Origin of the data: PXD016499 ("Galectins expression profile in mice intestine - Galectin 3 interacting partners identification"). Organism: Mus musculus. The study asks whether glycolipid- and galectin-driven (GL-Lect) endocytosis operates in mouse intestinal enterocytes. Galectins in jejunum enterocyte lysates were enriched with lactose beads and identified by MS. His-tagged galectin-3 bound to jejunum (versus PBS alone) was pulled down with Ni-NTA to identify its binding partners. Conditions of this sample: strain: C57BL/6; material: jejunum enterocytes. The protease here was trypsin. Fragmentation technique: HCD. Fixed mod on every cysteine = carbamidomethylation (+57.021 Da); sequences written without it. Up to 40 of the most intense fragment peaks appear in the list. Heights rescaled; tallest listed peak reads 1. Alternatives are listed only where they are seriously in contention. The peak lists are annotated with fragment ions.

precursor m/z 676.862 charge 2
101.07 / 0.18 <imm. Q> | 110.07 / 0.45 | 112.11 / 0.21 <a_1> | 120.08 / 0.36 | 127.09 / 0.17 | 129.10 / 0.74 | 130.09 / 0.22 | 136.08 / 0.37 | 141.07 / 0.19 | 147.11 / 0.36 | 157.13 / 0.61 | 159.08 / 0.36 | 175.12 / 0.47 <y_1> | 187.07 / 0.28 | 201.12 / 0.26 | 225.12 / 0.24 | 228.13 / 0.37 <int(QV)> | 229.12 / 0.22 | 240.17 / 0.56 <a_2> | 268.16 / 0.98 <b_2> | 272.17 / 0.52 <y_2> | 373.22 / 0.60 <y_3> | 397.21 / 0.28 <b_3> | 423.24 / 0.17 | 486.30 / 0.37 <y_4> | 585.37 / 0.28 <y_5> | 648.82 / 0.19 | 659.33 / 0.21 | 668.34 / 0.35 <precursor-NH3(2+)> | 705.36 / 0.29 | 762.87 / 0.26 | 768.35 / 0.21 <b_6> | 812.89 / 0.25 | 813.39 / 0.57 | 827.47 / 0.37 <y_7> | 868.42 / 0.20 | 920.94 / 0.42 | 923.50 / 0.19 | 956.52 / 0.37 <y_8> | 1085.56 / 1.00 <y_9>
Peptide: (+26.02)-LQEENQVITPR
Certainty: fairly high, 90%
PTMs: an acetaldehyde adduct on the N-terminus; Calculated mass: 1351.7096 Da; Intensity explained: 48%; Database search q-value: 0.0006; From protein: Villin-1 (Vil1, Q62468); Taxon: Mus musculus; Precursor neutral mass: 1351.709 Da; Residues whose order the peaks leave open: L1-Q2, N5-Q6